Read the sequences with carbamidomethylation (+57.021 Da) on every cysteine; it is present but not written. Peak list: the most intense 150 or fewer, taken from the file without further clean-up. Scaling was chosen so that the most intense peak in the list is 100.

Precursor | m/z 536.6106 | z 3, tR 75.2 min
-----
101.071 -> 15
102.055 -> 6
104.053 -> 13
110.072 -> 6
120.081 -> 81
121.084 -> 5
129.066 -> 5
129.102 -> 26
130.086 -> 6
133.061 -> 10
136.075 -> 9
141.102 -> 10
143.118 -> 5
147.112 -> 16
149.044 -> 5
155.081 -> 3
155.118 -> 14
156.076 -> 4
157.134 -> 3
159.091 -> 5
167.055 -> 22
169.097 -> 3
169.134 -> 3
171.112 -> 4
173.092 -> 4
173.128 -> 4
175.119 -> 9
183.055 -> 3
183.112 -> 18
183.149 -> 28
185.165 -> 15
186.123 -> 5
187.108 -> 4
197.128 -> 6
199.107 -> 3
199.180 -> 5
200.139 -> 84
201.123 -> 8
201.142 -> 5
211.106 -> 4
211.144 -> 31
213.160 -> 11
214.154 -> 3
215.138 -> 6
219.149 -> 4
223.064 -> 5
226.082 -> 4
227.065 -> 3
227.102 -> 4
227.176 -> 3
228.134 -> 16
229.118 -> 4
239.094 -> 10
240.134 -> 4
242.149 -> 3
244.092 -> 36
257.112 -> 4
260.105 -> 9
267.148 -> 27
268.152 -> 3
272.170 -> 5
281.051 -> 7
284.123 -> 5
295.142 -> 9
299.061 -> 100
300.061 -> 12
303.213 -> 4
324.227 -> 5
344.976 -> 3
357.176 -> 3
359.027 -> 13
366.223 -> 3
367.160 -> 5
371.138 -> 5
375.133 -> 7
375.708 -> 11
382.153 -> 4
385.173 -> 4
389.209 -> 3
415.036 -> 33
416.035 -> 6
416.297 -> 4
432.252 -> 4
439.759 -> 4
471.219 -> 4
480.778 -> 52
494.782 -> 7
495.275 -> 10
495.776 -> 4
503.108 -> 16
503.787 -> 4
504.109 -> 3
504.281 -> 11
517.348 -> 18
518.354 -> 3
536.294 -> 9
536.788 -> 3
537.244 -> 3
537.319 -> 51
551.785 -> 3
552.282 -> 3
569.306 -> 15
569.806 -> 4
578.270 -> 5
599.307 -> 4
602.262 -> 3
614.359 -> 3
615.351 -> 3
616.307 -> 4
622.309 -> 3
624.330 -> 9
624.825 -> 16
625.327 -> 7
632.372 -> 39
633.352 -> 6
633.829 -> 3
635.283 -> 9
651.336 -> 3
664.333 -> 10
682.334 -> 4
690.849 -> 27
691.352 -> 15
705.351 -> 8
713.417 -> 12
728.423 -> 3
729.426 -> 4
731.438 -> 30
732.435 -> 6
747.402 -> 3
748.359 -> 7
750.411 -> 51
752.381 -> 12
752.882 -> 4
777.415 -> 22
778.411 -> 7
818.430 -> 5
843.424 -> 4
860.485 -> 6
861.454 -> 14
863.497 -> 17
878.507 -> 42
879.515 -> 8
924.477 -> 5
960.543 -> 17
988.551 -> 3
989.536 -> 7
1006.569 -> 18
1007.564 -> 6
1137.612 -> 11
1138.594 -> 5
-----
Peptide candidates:
1. NLDQMQFVDTLRK - secure
Mods: none
Elemental formula: C69H114N20O22S
Monoisotopic mass: 1606.8137 Da
Precursor error: -2.3 ppm
Bonds covered: 10 of 12
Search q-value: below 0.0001
Protein: EF-hand domain-containing protein (AXG93_4461s1300, A0A176WRB5)
Neutral mass: 1606.810 Da
Order taken from the database: N1-L2, D3-Q4
Labelled peaks: immonium Q at 101.071; immonium M at 104.053; immonium F at 120.081; immonium F isotope at 121.084; y1-H2O+ at 129.102; y1-NH3+ at 130.086; y1+ at 147.112; a2+ at 200.139; a2+ isotope at 201.142; b2-NH3+ at 211.106; b2+ at 228.134; y2+ at 303.213; internal LDQ at 357.176; y6++ at 366.223; internal DQM at 375.133; y3+ at 416.297; y7++ at 439.759; b4+ at 471.219; y8-H2O++ at 494.782; y8-NH3++ at 495.275; y8-NH3++ isotope at 495.776; y8++ at 503.787; y4+ at 517.348; y4+ isotope at 518.354; y9++ at 569.306; y9++ isotope at 569.806; b5+ at 602.262; y5-H2O+ at 614.359; y10-H2O++ at 624.330; y10-NH3++ at 624.825; y10-NH3++ isotope at 625.327; y5+ at 632.372; y11-NH3++ at 682.334; y11++ at 690.849; y11++ isotope at 691.352; y6+ at 731.438; y6+ isotope at 732.435; y7+ at 878.507; y7+ isotope at 879.515; y8-H2O+ at 988.551; y8-NH3+ at 989.536; y8+ at 1006.569; y8+ isotope at 1007.564; y9+ at 1137.612

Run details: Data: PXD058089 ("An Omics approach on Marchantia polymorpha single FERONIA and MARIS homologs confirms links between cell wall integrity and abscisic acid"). Material from Marchantia polymorpha was analysed. The sample: run type: fraction series; material: thallus with rhizoids; pooled conditions: Tak-1, Tak-2, Mpfer-1, Mpmri-1; extract: strong cation exchange fractionation; fraction: SCX fraction 8. Proteins were cut into peptides with trypsin. Instrument: Q Exactive Plus, HCD.